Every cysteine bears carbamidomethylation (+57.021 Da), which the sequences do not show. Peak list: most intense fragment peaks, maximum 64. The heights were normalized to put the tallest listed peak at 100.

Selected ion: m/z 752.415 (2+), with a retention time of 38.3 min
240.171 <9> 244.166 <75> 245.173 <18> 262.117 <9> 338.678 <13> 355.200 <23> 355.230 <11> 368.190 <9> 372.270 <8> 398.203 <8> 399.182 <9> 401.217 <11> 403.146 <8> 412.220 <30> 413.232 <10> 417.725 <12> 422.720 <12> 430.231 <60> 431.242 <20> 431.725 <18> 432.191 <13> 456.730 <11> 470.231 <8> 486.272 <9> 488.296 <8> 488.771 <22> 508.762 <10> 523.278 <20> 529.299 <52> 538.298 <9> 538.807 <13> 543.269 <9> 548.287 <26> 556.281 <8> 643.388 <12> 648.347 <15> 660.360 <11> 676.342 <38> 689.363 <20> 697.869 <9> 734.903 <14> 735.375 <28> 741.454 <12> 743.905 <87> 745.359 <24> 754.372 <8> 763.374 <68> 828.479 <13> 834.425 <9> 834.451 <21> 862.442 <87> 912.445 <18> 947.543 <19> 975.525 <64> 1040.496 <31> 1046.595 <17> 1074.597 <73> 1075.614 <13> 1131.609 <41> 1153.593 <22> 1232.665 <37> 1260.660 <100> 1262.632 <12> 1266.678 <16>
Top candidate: RYEVQSVLVGEPK
How sure: very high
Not ruled out: none in contention
Modified residues: none; Chemical formula: C67H110N18O21; Monoisotopic mass: 1502.8093 Da; Backbone bonds with an ion: 8 of 12; Precursor neutral mass: 1502.815 Da
Fragment annotation: [(1260.660, "b11"), (743.905, "prec-NH3++"), (862.442, "b7"), (244.166, "y2"), (1074.597, "b9"), (763.374, "b6"), (975.525, "b8"), (430.231, "y4"), (529.299, "y5"), (1131.609, "b10"), (676.342, "b5"), (1232.665, "a11"), (412.220, "y4-H2O"), (735.375, "a6"), (548.287, "b4"), (745.359, "b6-H2O"), (355.200, "y3-H2O"), (834.451, "a7"), (431.725, "b7++"), (1046.595, "a9"), (648.347, "a5"), (828.479, "y8"), (432.191, "b3-NH3"), (741.454, "y7"), (422.720, "b7-H2O++")]

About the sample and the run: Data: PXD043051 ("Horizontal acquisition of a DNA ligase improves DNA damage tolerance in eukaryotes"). Species of origin: Adineta vaga. Recorded for this sample: material: whole animal soluble protein extract. Protease for the digest: trypsin. The mass spectrometer was timsTOF Pro.